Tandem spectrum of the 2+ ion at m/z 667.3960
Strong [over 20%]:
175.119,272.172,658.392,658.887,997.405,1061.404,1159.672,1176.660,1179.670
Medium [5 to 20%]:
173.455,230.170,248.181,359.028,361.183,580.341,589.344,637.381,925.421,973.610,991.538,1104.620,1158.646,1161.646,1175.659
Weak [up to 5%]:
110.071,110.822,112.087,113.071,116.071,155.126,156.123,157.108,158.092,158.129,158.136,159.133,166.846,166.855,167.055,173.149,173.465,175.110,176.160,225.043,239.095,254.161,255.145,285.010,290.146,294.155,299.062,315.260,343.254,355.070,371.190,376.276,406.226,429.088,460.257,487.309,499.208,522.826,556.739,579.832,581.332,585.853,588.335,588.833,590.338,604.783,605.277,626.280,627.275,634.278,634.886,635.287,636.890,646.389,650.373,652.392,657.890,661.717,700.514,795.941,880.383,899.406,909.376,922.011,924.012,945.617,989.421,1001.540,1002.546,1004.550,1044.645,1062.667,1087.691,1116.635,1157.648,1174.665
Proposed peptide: (+229.16)-IK(+229.16)GSEADR
Assignment confidence: 80%
Next best: another sequence or form - 20%
Measured neutral mass: 1332.777 Da
Peak labels:
175.119 → y1
290.146 → y2
361.183 → y3
634.278 → y6
991.538 → y7
343.254 → b1
700.514 → b2
973.610 → b5
487.309 → b5²⁺
1044.645 → b6
522.826 → b6²⁺
1159.672 → b7
580.341 → b7²⁺
157.108 → y1-H2O
158.092 → y1-NH3
315.260 → a1
945.617 → a5
658.392 → p-H2O²⁺
658.887 → p-NH3²⁺
112.087 → immonium R-NH3
230.170 → cleaved tag

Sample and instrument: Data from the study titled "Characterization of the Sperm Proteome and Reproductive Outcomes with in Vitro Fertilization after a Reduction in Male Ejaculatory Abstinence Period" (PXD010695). Organism: Homo sapiens. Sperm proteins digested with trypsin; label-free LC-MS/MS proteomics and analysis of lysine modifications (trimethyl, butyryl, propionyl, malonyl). Sample details: material: sperm from semen; clinical group: normal. The digesting enzyme was trypsin. The instrument was Orbitrap Fusion, and the fragmentation method was HCD.